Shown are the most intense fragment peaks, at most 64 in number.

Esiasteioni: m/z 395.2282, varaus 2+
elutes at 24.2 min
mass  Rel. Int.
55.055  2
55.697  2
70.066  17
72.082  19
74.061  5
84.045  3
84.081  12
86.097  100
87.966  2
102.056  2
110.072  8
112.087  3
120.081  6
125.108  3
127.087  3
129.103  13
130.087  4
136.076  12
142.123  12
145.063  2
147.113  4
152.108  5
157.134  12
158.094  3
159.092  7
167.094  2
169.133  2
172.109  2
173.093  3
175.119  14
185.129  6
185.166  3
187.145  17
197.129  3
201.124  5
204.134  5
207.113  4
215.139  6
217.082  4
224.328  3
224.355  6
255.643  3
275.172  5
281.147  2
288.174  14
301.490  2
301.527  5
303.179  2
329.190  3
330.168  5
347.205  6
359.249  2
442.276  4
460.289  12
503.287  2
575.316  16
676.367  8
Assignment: LTDLTAR [98%]
Modifications: none
Molecular formula: C33H60N10O12
Monoisotopic mass: 788.4392 Da
Precursor error: +3.3 ppm
Explained intensity: 48%
Cleavages seen: 5 of 6
Precursor neutral mass: 788.442 Da
Order not shown by the fragments: T5-A6
Marked peaks:
mz,ion
175.119,y1
347.205,y3
460.289,y4
575.316,y5
676.367,y6
215.139,b2
330.168,b3
158.094,y1-17
329.190,y3-18
442.276,y4-18
197.129,b2-18
187.145,a2
173.093,int. TA
217.082,int. TD
74.061,immonium T
86.097,immonium L/I
112.087,immonium R-17

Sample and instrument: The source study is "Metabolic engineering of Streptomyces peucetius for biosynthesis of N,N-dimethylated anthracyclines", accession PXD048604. Sample from Streptomyces peucetius subsp. caesius. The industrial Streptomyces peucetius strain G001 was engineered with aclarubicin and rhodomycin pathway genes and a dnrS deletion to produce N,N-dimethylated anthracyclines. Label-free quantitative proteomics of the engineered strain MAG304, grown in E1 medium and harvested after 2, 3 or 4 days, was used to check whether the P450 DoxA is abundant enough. Digestion of the proteins employed trypsin. Peptides were fragmented with HCD and the spectra were recorded on Q Exactive HF.